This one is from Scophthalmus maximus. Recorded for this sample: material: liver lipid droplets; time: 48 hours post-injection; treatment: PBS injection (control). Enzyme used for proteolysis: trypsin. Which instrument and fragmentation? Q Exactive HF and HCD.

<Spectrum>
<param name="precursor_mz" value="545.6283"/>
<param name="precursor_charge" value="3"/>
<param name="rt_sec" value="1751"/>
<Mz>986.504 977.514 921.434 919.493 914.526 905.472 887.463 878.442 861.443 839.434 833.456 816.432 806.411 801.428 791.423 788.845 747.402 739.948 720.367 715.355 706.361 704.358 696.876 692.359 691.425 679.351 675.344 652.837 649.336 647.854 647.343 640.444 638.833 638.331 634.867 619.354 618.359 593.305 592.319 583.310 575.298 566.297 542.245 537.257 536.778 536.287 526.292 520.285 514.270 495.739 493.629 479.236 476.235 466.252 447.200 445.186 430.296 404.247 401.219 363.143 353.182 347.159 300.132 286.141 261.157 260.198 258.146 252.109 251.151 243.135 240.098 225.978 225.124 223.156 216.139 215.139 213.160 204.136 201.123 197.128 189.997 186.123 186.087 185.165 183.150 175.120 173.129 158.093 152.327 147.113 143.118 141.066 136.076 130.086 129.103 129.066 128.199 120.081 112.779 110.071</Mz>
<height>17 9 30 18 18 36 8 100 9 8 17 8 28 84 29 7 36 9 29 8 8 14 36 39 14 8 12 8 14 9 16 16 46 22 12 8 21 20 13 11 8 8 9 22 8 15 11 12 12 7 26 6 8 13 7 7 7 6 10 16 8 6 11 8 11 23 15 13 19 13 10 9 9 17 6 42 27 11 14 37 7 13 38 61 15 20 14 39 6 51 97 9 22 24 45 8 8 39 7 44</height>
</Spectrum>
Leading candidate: ELVQNHLPNC(+57.02)AVLK [0.99]
Modified residues: carbamidomethylation on C10
Calculated monoisotopic mass: 1633.8610 Da
Precursor error: +1.3 ppm
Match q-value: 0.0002
Order not shown by the fragments: E1-L2, N9-C10, A11-V12
Interpreted peaks: Imm-H at 110.071, y(1)-H2O at 129.103, y(1)-NH3 at 130.086, y(1) at 147.113, a(2) at 215.139, b(2)-H2O at 225.124, b(2) at 243.135, y(2) at 260.198, y(7)²⁺ at 401.219, y(4) at 430.296, int. NC(+57.02)AV at 445.186, b(8)²⁺ at 466.252, int. VQNH at 479.236, b(9)-H2O²⁺ at 514.270, y(9)²⁺ at 526.292, b(5)-H2O at 566.297, y(10)²⁺ at 583.310, y(11)-NH3²⁺ at 638.833, y(11)²⁺ at 647.343, b(12)-H2O²⁺ at 679.351, y(12)²⁺ at 696.876, y(7) at 801.428, b(7)-H2O at 816.432, y(8) at 914.526